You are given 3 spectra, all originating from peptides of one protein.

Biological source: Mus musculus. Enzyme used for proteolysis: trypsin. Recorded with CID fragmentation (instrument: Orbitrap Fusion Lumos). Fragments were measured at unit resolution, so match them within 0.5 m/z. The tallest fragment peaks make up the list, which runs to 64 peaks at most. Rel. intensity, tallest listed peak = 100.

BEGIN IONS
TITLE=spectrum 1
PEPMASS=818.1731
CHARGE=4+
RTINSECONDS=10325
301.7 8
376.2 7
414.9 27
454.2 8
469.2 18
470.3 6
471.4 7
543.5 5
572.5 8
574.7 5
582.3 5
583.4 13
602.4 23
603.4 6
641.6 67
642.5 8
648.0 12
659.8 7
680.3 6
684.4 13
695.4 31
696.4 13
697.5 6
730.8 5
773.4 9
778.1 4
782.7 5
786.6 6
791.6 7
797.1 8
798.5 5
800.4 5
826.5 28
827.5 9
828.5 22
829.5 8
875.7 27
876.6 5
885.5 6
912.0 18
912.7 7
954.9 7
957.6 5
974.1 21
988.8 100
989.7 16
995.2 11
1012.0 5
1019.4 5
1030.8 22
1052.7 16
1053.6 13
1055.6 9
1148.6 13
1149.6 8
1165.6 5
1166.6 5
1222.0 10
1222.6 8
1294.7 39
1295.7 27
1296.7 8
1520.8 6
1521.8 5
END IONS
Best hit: (tmt)-IQPEEPELEPEPEEIPVQEPEPEK(tmt)
Certainty: very high
Assignments:
ion	m/z
y1	376.2
y3	602.4
y3^2	301.7
y5	828.5
y5^2	414.9
y6	957.6
y7^2	543.5
y9^2	641.6
y13^2	875.7
y15^2	988.8
y19^2	1222.6
b2	471.4
b4	697.5
b5	826.5
b7	1052.7
b8^2	583.4
b9	1294.7
b9^2	648.0
b11	1520.8
b15^2	995.2
b19^2	1222.0
y8-H2O	1166.6
b2-NH3	454.2
b4-NH3	680.3
b12-H2O^2	800.4
a5	798.5
y3 iso1	603.4
b5 iso1	827.5
y5 iso1	829.5
b7 iso1	1053.6
b9 iso1	1295.7
b11 iso1	1521.8

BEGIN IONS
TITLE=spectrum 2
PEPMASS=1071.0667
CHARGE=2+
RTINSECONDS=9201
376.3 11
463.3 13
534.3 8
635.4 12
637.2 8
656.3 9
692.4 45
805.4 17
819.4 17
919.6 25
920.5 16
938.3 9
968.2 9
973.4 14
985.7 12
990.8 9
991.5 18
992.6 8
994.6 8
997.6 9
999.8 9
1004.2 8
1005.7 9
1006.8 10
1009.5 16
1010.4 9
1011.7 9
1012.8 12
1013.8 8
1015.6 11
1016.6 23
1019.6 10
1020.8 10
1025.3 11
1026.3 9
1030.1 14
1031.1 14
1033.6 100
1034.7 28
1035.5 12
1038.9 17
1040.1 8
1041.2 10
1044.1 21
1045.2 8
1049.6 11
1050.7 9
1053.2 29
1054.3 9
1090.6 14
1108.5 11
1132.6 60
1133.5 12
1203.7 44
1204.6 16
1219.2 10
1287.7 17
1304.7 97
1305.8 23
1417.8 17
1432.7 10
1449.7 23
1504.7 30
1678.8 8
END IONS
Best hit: SDTGLYSITAVNNLGTASK(tmt)
Certainty: very high
Assignments:
ion	m/z
y1	376.3
y2	463.3
y3	534.3
y4	635.4
y5	692.4
y6	805.4
y7	919.6
y8	1033.6
y9	1132.6
y10	1203.7
y11	1304.7
y12	1417.8
y13	1504.7
b6	637.2
b9	938.3
b10	1009.5
b11	1108.5
b14	1449.7
b17	1678.8
y8-H2O	1015.6
y8-NH3	1016.6
y11-NH3	1287.7
b8-H2O	819.4
b10-H2O	991.5
b11-H2O	1090.6
b14-NH3	1432.7
y7 iso1	920.5
b10-H2O iso1	992.6
b10 iso1	1010.4
y8 iso1	1034.7
y9 iso1	1133.5
y10 iso1	1204.6
y11 iso1	1305.8

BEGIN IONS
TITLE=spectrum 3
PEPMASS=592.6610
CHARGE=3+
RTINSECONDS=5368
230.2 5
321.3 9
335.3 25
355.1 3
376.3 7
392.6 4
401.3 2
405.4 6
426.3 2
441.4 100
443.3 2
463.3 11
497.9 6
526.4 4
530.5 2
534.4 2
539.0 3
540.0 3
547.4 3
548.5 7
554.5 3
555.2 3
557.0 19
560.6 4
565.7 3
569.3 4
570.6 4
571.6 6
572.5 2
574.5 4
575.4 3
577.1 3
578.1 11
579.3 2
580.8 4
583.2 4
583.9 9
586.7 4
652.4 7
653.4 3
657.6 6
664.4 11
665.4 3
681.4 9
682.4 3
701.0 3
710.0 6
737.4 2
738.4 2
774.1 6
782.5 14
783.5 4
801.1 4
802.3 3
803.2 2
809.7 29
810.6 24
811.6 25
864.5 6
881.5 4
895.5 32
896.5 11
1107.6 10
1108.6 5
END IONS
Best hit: (tmt)-GRPEPDITW(diox)SK(tmt)
Certainty: high
Assignments:
ion	m/z
y1	376.3
y2	463.3
y3	681.4
y4	782.5
y5	895.5
y7	1107.6
y7^2	554.5
b2	443.3
b4^2	335.3
b6	881.5
b6^2	441.4
b8^2	548.5
b10^2	701.0
y3-NH3	664.4
b2-NH3	426.3
b4-NH3	652.4
b6-NH3	864.5
b4-NH3 iso1	653.4
y3-NH3 iso1	665.4
y3 iso1	682.4
y4 iso1	783.5
y5 iso1	896.5
y7 iso1	1108.6

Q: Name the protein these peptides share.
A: Titin (Ttn, A2ASS6).